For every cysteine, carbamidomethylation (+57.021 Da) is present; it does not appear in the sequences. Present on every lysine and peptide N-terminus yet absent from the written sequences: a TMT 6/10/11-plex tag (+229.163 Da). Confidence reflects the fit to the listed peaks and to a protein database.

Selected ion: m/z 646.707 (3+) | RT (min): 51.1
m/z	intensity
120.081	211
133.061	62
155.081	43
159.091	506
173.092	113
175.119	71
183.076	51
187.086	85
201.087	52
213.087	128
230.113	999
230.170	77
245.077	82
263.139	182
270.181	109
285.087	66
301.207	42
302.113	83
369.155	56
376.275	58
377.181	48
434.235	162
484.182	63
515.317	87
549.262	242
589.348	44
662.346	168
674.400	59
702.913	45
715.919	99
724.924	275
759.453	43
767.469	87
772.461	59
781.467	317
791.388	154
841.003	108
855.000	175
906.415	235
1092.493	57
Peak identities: 133.06 = y(1); 230.11 = y(2); 377.18 = y(3); 662.35 = y(6); 301.21 = b(1); 589.35 = b(9)++; 674.40 = b(11)++; 724.92 = b(12)++; 781.47 = b(13)++; 855.00 = b(14)++; 213.09 = y(2)-NH3; 715.92 = b(12)-H2O++; 772.46 = b(13)-H2O++; 155.08 = internal AT-H2O; 173.09 = internal AT; 120.08 = immonium F; 230.17 = intact tag
Leading candidate: ALEIGRPPNVATLFPN
Confidence: 99%
PTMs: only the fixed ones
Elemental formula: C86[13C]4H145N22[15N]O24
Share of listed intensity explained: 52%
Cleavages seen: 8 of 15
Peptide ends: one end was not made by the enzyme
Order taken from the database: L2-N9

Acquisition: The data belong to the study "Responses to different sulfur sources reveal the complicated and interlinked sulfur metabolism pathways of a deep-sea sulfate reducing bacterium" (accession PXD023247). The origin of the sample is Oceanidesulfovibrio marinus. Experimental condition: run type: fraction series; strain: CS1; material: cells. Digest: trypsin. Note that the data were acquired on Q Exactive Plus with HCD fragmentation.